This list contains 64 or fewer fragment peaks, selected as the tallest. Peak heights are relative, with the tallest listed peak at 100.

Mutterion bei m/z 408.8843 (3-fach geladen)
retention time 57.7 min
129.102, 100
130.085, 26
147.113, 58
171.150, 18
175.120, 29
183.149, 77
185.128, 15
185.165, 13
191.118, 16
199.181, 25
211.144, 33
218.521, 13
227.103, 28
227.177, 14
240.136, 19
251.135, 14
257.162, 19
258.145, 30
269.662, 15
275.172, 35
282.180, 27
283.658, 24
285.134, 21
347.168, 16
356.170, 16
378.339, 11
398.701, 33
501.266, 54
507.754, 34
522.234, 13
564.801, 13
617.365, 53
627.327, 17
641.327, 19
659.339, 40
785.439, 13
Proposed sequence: PLAFHGTPEQK - firm
Modifications: none
Elemental formula: C56H85N15O16
Theoretical neutral mass: 1223.6299 Da
Bonds covered: 7 of 10
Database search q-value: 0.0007
Protein: Beta-hexosaminidase subunit alpha (Hexa, P29416)
Taxon: Mus musculus
Precursor neutral mass: 1223.631 Da
Peptide ends: one end was not made by the enzyme
Order taken from the database: P1-L2, G6-T7, P8-E9
Explained peaks: 129.102 (y1-H2O) | 183.149 (a2) | 147.113 (y1) | 501.266 (y4) | 659.339 (y6) | 275.172 (y2) | 507.754 (y9(2+)) | 398.701 (y7(2+)) | 211.144 (b2) | 258.145 (y2-NH3) | 227.103 (int PE) | 282.180 (b3) | 130.085 (y1-NH3) | 283.658 (b5(2+)) | 285.134 (int FH) | 257.162 (y2-H2O) | 641.327 (y6-H2O) | 356.170 (int AFH) | 185.128 (int LA) | 251.135 (y4(2+))

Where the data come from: The biological material was derived from Mus musculus. The protease here was trypsin. Mass spectrometer: Orbitrap Exploris 480. Fragmentation method: HCD.